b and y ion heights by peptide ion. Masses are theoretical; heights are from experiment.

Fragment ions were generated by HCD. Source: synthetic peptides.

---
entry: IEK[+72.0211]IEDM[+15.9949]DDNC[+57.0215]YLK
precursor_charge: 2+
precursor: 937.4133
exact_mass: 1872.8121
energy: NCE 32
peaks:
  147.11: 24  # y1
  243.13: 14  # b2
  260.20: 14  # y2
  423.26: 8  # y3
  443.25: 100  # b3
  556.33: 5  # b4
  1177.49: 1  # b9

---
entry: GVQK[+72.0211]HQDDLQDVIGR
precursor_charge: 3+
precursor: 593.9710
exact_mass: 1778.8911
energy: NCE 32
peaks:
  157.10: 7  # b2
  175.12: 100  # y1
  222.65: 5  # y4++
  232.14: 7  # y2
  285.16: 6  # b3
  345.22: 23  # y3
  444.29: 17  # y4
  485.27: 13  # b4
  547.27: 5  # b9++
  559.32: 21  # y5
  622.33: 3  # b5
  648.32: 24  # y11++
  687.38: 14  # y6
  748.38: 6  # y12++
  800.46: 2  # y7
  812.41: 2  # y13++
  1030.52: 8  # y9
  1093.53: 5  # b9
  1435.68: 2  # b12

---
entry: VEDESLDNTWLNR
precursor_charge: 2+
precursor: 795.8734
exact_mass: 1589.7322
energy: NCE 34
peaks:
  175.12: 46  # y1
  229.12: 58  # b2
  289.16: 42  # y2
  344.15: 41  # b3
  402.25: 45  # y3
  473.19: 8  # b4
  560.22: 6  # b5
  588.33: 35  # y4
  689.37: 25  # y5
  803.42: 74  # y6
  918.44: 100  # y7
  1031.53: 60  # y8
  1118.56: 93  # y9
  1247.60: 28  # y10
  1362.63: 76  # y11
  1491.67: 9  # y12

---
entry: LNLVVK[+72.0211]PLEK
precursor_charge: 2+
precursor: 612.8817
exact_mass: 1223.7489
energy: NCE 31
peaks:
  147.11: 11  # y1
  228.13: 100  # b2
  276.16: 9  # y2
  341.22: 37  # b3
  343.71: 1  # y5++
  389.24: 2  # y3
  393.24: 5  # y6++
  440.29: 7  # b4
  442.78: 1  # y7++
  486.29: 78  # y4
  499.32: 1  # y8++
  539.36: 1  # b5
  556.34: 1  # y9++
  686.41: 29  # y5
  785.48: 55  # y6
  884.55: 26  # y7
  997.63: 17  # y8
  1111.67: 2  # y9

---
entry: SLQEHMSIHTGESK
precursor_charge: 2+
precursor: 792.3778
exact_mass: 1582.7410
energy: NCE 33
peaks:
  147.11: 27  # y1
  201.12: 58  # b2
  234.14: 94  # y2
  329.18: 43  # b3
  420.21: 87  # y4
  521.26: 78  # y5
  563.77: 41  # y10++
  595.28: 57  # b5
  658.32: 93  # y6
  726.32: 39  # b6
  858.43: 96  # y8
  926.44: 43  # b8
  989.47: 85  # y9
  1063.50: 37  # b9
  1126.53: 100  # y10
  1255.57: 29  # y11
  1383.63: 33  # y12